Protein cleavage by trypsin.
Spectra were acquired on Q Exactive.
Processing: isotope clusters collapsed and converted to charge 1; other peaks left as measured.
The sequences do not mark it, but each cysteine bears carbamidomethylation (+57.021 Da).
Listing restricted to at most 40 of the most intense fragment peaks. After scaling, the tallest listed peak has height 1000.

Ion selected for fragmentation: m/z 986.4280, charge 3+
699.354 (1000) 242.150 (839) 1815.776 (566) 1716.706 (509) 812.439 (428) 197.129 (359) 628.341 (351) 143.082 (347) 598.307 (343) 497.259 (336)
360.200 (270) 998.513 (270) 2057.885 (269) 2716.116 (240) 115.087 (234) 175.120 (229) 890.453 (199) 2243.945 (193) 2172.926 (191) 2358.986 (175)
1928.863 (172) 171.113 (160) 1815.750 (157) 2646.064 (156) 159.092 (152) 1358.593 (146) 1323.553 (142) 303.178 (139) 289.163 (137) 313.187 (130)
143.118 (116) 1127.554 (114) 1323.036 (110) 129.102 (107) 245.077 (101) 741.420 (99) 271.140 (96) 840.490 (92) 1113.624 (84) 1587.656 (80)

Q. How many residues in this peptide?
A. It has 27 residues.

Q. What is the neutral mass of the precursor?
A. M = (m/z − 1.00728) × 3 = 2956.262 Da.

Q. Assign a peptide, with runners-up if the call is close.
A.
  AAVAGNDDADEIVEDDDDEWITTHANR (confidence 99%)

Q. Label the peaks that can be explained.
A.
175.120	y1
289.163	y2
360.200	y3
497.259	y4
598.307	y5
699.354	y6
812.439	y7
998.513	y8
1127.554	y9
1587.656	y13
1716.706	y14
1815.776	y15
1928.863	y16
2057.885	y17
2172.926	y18
2243.945	y19
2358.986	y20
1323.036	y23 2+
2716.116	y24
143.082	b2
242.150	b3
313.187	b4
115.087	a2
143.118	int AV-CO
171.113	int AV
245.077	int DE
159.092	imm. W

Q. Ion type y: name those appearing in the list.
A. y1, y2, y3, y4, y5, y6, y7, y8, y9, y13, y14, y15, y16, y17, y18, y19, y20, y23 and y24.

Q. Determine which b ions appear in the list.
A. b2, b3 and b4.

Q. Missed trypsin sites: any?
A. No site was missed.

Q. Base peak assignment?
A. m/z 699.354: y6, the last 6 residues (TTHANR), charge 1+.